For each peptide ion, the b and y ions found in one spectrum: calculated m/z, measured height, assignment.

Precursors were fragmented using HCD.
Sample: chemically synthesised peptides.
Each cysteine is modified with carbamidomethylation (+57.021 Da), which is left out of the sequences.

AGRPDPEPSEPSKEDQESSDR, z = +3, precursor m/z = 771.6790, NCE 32
129.066 0.7% b2+;
175.119 23.4% y1+;
285.167 14.2% b3+;
290.146 1.6% y2+;
297.130 1.9% y5++;
297.653 2.1% b6++;
362.175 3.7% b7++;
377.178 3.3% y3+;
410.701 4.2% b8++;
454.217 2.5% b9++;
464.210 12.5% y4+;
497.247 100.0% b5+;
518.738 5.0% b10++;
547.241 14.9% y9++;
590.757 8.4% y10++;
593.253 8.6% y5+;
594.299 3.7% b6+;
639.284 73.7% y11++;
703.805 1.9% y12++;
721.311 23.1% y6+;
723.342 65.9% b7+;
739.350 4.7% b14++;
795.848 39.9% y14++;
796.863 19.0% b15++;
836.338 27.4% y7+;
907.427 10.5% b9+;
908.895 31.8% y16++;
925.414 2.0% b17++;
965.381 41.8% y8+;
1014.935 2.9% y18++;
1036.469 61.7% b10+;
1069.959 3.0% b20++;
1093.476 10.3% y9+;
1180.508 11.6% y10+;
1220.554 4.7% b12+;
1277.560 39.6% y11+;
1348.649 1.7% b13+;
1406.603 2.0% y12+;
1493.635 2.6% y13+;
1590.688 3.0% y14+

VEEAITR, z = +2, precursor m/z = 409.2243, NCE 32
175.119 18.5% y1+;
229.118 30.2% b2+;
276.167 20.5% y2+;
358.161 2.1% b3+;
389.251 13.4% y3+;
460.288 39.2% y4+;
589.330 100.0% y5+;
718.373 53.3% y6+

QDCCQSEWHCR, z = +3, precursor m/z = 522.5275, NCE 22
236.608 3.6% y3++;
244.093 4.7% b2+;
329.648 21.2% y4++;
335.150 5.2% y2+;
394.169 17.4% y5++;
404.123 11.5% b3+;
437.685 82.8% y6++;
472.209 15.0% y3+;
501.714 56.3% y7++;
581.729 100.0% y8++;
658.288 14.6% y4+;
661.745 64.4% y9++;
719.258 23.3% y10++

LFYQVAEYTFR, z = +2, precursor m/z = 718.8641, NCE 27
175.119 3.1% y1+;
261.160 46.5% b2+;
322.187 4.1% y2+;
423.235 9.5% y3+;
424.223 10.3% b3+;
507.256 3.5% y8++;
552.282 13.6% b4+;
586.298 19.6% y4+;
588.788 14.1% y9++;
651.350 9.6% b5+;
662.322 2.0% y10++;
715.341 24.9% y5+;
722.387 2.3% b6+;
786.378 100.0% y6+;
851.430 1.2% b7+;
885.446 73.9% y7+;
1013.505 40.3% y8+;
1014.493 11.0% b8+;
1176.568 51.7% y9+;
1323.637 4.9% y10+

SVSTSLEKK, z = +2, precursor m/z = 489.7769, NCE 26
147.113 11.3% y1+;
187.108 30.4% b2+;
274.140 3.8% b3+;
275.208 9.1% y2+;
396.727 24.9% y7++;
404.250 1.3% y3+;
446.261 5.6% y8++;
517.334 1.5% y4+;
604.366 9.5% y5+;
705.414 12.0% y6+;
792.446 100.0% y7+